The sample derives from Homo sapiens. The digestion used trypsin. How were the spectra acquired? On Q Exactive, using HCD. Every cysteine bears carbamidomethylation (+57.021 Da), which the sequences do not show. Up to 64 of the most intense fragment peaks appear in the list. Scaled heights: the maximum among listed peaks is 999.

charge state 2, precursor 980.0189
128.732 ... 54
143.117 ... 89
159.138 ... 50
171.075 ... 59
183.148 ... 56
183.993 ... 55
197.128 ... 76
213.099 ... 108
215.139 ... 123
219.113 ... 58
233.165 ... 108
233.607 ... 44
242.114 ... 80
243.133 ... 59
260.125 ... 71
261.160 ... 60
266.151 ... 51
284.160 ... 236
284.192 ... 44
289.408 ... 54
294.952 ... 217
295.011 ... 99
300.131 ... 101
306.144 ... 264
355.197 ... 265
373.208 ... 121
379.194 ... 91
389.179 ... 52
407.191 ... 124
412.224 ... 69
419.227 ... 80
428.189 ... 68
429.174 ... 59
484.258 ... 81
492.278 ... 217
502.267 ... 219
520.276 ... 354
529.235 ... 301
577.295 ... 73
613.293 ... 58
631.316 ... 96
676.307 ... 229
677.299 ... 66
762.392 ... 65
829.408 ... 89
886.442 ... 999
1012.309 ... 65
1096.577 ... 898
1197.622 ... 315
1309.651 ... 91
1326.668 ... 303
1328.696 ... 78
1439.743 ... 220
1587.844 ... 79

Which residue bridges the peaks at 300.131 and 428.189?
Here the gap is 128.058, a match for glutamine (Q) with its residue mass of 128.059.

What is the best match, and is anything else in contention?
LTSAFIETPIPLFTQSHG - 0.99

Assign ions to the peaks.
b2-H2O = 197.128 | y2 = 213.099 | b2 = 215.139 | internal AF = 219.113 | internal FI-CO = 233.165 | internal TSA-H2O = 242.114 | internal IE = 243.133 | internal TSA = 260.125 | internal FI = 261.160 | b3-H2O = 284.160 | y3 = 300.131 | internal SAF = 306.144 | b4-H2O = 355.197 | b4 = 373.208 | internal TSAF = 407.191 | internal SAFI = 419.227 | y4 = 428.189 | a5 = 492.278 | b5-H2O = 502.267 | b5 = 520.276 | y5 = 529.235 | y6 = 676.307 | b7 = 762.392 | y8 = 886.442 | y10 = 1096.577 | y11 = 1197.622 | y12-NH3 = 1309.651 | y12 = 1326.668 | y13 = 1439.743

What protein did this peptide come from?
Filensin (BFSP1, Q12934), residues 320 to 337.